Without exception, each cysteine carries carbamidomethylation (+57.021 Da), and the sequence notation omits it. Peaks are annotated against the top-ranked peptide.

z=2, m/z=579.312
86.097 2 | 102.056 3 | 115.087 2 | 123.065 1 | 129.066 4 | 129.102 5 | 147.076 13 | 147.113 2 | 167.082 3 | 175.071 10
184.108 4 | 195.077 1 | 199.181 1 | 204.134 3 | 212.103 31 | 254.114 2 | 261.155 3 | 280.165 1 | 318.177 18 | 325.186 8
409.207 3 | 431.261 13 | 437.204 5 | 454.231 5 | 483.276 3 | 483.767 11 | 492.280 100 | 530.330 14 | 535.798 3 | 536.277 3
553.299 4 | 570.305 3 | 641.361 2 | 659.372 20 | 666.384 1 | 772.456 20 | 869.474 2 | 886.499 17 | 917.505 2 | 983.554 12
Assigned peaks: y10^2+ = 492.280 | internal PN = 212.103 | y8 = 772.456 | y7 = 659.372 | y4 = 318.177 | y9 = 886.499 | y6 = 530.330 | a2 = 147.076 | y5 = 431.261 | y10 = 983.554 | y10-NH3^2+ = 483.767 | b2 = 175.071 | internal PNL = 325.186 | y1-H2O = 129.102 | internal PNLE = 454.231 | internal PNLEV = 553.299 | internal PN-CO = 184.108 | y3 = 261.155 | parent-H2O^2+ = 570.305 | y2 = 204.134 | imm. E = 102.056 | y11^2+ = 535.798 | y10-H2O^2+ = 483.276 | y7-H2O = 641.361 | y1 = 147.113 | y9-NH3 = 869.474 | imm. L/I = 86.097 | b3-H2O = 254.114 | internal PNLEVI = 666.384
Assignment: SSPNLEVIGGGK, confident
PTMs: none
Calculated monoisotopic mass: 1156.6088 Da
Bonds covered: 11 of 11
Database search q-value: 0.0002
Protein match: Multifunctional fusion protein (PSYICH_LOCUS15693, A0A9P0GGQ2)
Position in protein: 413-424
Taxon: Psylliodes chrysocephalus
Precursor neutral mass: 1156.609 Da
Residues whose order the peaks leave open: none

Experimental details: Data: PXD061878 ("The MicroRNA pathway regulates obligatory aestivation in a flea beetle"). The sample originates from Psylliodes chrysocephalus. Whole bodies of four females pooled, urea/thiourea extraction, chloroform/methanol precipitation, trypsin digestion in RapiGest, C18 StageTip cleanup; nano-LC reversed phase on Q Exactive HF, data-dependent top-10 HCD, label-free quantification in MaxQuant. Recorded for this sample: material: whole body, adult females (pool of 4). Protein cleavage by trypsin. Fragmented by HCD.